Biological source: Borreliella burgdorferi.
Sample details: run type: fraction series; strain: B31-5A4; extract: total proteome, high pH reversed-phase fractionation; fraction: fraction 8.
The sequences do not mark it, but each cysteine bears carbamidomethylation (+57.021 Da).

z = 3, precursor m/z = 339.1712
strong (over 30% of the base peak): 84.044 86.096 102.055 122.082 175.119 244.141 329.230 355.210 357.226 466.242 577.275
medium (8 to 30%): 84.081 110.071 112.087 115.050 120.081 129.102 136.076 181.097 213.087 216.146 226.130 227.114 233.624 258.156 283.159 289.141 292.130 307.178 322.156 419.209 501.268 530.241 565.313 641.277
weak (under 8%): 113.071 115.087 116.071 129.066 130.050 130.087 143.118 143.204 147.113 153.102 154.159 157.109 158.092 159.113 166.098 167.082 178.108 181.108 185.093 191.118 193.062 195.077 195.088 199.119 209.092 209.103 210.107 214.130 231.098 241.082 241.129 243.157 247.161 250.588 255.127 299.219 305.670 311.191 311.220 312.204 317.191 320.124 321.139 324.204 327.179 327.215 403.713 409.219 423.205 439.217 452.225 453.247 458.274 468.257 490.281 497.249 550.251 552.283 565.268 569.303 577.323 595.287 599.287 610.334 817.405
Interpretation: not identified